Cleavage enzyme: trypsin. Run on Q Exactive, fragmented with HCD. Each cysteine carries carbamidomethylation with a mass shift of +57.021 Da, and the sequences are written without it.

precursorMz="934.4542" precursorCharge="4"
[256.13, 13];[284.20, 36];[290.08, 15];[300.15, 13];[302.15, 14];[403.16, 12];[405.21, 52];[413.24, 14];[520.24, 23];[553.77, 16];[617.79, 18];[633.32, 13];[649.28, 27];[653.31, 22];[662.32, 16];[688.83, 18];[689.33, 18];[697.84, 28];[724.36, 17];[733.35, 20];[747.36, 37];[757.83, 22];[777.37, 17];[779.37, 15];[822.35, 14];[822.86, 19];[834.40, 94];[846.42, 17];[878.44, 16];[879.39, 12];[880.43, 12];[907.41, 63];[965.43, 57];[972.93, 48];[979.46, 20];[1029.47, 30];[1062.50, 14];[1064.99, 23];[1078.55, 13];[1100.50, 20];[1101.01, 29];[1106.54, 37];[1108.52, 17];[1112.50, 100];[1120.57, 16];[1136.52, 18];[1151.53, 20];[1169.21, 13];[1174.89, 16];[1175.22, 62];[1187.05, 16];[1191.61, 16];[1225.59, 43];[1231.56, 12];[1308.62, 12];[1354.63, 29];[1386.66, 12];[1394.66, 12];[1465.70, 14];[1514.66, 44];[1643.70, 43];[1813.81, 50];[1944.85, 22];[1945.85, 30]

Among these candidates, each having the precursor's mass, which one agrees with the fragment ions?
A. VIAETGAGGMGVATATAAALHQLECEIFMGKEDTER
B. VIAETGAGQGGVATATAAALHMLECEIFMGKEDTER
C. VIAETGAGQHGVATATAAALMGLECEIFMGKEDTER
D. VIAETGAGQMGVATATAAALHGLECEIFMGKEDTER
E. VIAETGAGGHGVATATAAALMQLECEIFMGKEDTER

Answer C: VIAETGAGQHGVATATAAALMGLECEIFMGKEDTER. The matched b and y ions number 16 for A, 16 for B, 25 for C, 18 for D and 19 for E.

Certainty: 99%
Fragment matches: 1112.50 = y9, 834.40 = y7, 907.41 = y15 2+, 1175.22 = y34 3+ isotope, 965.43 = y8, 405.21 = y3, 1813.81 = y15, 972.93 = y16 2+, 1514.66 = y12, 1225.59 = y10, 1643.70 = y13, 284.20 = b3, 1029.47 = y17 2+, 1945.85 = y16 isotope, 1101.01 = y19 2+ isotope, 1354.63 = y11, 649.28 = y5, 1064.99 = y18 2+, 520.24 = y4, 757.83 = y12 2+, 1944.85 = y16, 1100.50 = y19 2+, 822.86 = y13 2+ isotope, 777.37 = y6, 724.36 = b16-NH3 2+, 1174.89 = y34 3+, 1191.61 = b13, 1120.57 = b12, 290.08 = int(EC), 413.24 = b4, 822.35 = y13 2+, 302.15 = int(LMG), 300.15 = int(GLE), 403.16 = int(LEC)